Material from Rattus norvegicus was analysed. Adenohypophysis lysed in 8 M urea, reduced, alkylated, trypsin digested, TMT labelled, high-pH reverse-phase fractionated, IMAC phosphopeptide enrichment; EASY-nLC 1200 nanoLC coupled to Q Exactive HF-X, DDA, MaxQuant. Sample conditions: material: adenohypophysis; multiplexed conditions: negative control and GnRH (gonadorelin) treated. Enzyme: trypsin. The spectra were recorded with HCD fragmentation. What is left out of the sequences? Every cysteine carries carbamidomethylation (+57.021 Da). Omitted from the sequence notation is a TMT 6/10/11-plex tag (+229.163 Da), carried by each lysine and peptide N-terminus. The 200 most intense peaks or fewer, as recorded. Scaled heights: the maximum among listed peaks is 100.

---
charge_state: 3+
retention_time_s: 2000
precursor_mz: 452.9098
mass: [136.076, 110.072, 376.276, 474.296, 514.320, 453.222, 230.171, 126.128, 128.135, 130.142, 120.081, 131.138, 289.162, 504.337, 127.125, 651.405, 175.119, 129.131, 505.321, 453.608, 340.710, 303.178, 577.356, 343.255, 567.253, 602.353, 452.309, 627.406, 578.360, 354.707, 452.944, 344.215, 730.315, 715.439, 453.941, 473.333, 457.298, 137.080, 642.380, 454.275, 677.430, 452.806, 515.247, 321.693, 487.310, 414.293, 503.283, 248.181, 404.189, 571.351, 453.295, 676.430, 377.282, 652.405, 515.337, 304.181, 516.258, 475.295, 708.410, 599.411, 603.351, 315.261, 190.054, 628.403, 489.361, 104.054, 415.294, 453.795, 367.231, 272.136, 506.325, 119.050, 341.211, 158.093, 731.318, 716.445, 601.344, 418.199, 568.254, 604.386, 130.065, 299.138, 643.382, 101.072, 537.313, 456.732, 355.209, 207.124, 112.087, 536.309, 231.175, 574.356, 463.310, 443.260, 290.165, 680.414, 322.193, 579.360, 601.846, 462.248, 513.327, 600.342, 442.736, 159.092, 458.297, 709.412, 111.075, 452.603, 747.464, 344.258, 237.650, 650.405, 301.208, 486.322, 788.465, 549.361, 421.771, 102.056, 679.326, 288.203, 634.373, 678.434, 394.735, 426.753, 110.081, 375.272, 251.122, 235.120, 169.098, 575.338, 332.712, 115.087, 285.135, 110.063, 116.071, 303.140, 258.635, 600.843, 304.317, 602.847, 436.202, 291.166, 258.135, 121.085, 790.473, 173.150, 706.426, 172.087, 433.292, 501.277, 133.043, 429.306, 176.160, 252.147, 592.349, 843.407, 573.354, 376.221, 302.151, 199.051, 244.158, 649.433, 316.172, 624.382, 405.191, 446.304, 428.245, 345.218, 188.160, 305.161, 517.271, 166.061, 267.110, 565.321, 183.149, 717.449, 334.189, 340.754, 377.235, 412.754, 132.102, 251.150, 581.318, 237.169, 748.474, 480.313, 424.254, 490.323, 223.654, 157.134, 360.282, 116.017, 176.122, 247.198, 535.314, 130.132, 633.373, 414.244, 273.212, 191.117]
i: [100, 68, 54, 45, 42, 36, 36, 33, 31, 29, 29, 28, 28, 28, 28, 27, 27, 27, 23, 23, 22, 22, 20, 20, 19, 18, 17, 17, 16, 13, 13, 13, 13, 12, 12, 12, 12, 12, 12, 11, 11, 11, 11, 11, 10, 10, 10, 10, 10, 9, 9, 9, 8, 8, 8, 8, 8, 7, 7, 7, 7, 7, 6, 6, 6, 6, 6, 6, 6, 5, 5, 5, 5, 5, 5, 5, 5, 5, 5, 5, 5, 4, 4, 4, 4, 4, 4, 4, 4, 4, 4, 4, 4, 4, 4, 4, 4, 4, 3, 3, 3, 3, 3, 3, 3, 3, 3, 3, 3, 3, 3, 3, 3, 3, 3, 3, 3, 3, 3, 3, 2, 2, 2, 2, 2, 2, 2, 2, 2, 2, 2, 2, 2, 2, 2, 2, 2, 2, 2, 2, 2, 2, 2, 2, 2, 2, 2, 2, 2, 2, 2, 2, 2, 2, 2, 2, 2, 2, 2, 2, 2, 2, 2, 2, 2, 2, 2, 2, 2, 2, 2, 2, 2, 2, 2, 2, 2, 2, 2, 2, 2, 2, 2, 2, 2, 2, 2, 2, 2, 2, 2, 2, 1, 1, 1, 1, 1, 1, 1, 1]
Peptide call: NLGLYYDNR (confidence 99%)
Elemental formula: C58[13C]4H94N15[15N]O18; Monoisotopic mass: 1355.7037 Da; Share of listed intensity explained: 35%; Bonds covered: 8 of 8; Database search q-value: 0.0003; Precursor neutral mass: 1355.708 Da
Explained peaks: immonium R-NH3 = 112.087; tag reporter = 126.128; tag reporter = 127.125; tag reporter = 128.135; tag reporter = 129.131; tag reporter = 130.132; tag reporter = 130.142; tag reporter = 131.138; immonium Y = 136.076; immonium Y 13C = 137.080; y1-NH3 = 158.093; y1 = 175.119; y1 13C = 176.122; whole tag = 230.171; whole tag 13C = 231.175; y2-NH3 = 272.136; y2 = 289.162; y2 13C = 290.165; b1 = 344.215; b1 13C = 345.218; y3 = 404.189; y3 13C = 405.191; a2 = 429.306; b2 = 457.298; b2 13C = 458.297; a3 = 486.322; b3 = 514.320; y4 = 567.253; y4 13C = 568.254; a4 = 599.411; b4 = 627.406; y5 = 730.315; y5 13C = 731.318; b5 = 790.473; y6 = 843.407
Likely interfering peptide: IMPHFQK [z=3] - y1 = 376.276; b2 = 474.296; y2 = 504.337; b3 = 571.351; y3 = 651.405; b4 = 708.410; y4 = 788.465